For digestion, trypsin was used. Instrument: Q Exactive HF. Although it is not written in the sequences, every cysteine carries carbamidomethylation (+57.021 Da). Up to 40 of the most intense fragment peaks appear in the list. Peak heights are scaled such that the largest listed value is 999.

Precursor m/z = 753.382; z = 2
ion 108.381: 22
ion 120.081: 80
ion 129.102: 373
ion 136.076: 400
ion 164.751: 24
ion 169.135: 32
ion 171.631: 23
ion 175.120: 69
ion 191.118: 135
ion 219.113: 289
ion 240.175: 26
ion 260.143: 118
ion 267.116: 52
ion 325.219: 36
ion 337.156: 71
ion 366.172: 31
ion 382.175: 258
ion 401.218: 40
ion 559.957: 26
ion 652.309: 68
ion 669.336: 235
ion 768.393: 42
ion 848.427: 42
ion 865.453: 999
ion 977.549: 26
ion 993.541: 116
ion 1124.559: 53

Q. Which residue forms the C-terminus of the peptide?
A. Arginine, R.

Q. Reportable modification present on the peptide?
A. The answer is no.

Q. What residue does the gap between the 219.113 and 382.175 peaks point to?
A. It works out to 163.062, which fits tyrosine (Y) (residue mass 163.063).

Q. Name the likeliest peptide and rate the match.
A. AFYMKPVPGNPER
ID confidence: 0.99

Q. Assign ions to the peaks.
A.
y1: 175.120
y3: 401.218
y6: 669.336
y7: 768.393
y8: 865.453
y9: 993.541
b2: 219.113
b3: 382.175
y6-NH3: 652.309
y8-NH3: 848.427
a2: 191.118
MK internal: 260.143
imm(F): 120.081
imm(Y): 136.076

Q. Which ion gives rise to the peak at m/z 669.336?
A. For m/z 669.336, the assignment is y6: the last 6 residues (PGNPER), charge 1+.

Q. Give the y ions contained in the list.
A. y1, y3, y6, y7, y8 and y9.